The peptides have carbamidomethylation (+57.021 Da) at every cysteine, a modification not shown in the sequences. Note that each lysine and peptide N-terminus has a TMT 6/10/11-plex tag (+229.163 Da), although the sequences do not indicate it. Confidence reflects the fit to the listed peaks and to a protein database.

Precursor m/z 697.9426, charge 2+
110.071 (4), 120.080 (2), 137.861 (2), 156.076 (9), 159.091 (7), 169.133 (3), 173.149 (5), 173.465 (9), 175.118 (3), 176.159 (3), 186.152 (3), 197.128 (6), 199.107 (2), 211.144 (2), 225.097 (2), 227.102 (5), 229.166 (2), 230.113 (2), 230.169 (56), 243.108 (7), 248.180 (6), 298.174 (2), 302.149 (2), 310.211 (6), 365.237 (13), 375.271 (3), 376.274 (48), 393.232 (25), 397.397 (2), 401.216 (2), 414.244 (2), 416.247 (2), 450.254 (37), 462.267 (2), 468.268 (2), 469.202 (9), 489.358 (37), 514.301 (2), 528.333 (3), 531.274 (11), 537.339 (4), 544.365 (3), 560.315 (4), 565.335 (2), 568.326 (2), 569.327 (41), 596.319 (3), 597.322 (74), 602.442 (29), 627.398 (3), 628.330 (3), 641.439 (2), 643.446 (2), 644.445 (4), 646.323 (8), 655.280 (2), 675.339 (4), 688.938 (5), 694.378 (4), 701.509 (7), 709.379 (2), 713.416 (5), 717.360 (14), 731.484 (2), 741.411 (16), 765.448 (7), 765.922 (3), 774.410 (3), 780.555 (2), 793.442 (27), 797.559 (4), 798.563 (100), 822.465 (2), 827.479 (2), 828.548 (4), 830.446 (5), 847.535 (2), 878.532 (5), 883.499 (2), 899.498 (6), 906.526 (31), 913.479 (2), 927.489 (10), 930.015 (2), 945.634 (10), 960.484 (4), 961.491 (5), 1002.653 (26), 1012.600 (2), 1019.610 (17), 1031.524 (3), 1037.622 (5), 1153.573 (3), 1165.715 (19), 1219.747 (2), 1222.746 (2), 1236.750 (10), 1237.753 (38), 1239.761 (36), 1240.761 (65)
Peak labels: 120.08 = Imm-F, 169.13 = int. PV-CO, 197.13 = int. PV, 230.17 = cleaved tag, 302.15 = int. GFP, 310.21 = int. PVI, 365.24 = a1, 376.27 = y1, 393.23 = b1, 401.22 = int. GFPV, 450.25 = b2, 489.36 = y2, 569.33 = a3, 597.32 = b3, 602.44 = y3, 688.94 = precursor-H2O++, 694.38 = b4, 701.51 = y4, 765.45 = a5, 793.44 = b5, 798.56 = y5, 878.53 = a6, 906.53 = b6, 945.63 = y6, 1002.65 = y7, 1019.61 = b7
Ranking:
* YGFPVIIK	0.99
Mods: only the fixed ones | Formula: C64[13C]8H113N11[15N]2O14 | Calculated mass: 1393.8739 Da | Error: -2.3 ppm | Explained intensity: 59% | Cleavages seen: 7 of 7 | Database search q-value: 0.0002 | Protein's organism: Chaetomium thermophilum | Measured neutral mass: 1393.871 Da

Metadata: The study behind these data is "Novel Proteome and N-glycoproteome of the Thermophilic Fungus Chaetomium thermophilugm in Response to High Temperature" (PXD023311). This sample is of Thermochaetoides thermophila origin. Experimental condition: strain: CGMCC 3.17990; material: mycelium; medium: CCM medium; time: 3 days growth; temperature: 30, 50 and 55 °C mixed in one TMT set; fraction: 14. Protease: trypsin. Recorded with HCD fragmentation (instrument: Q Exactive Plus).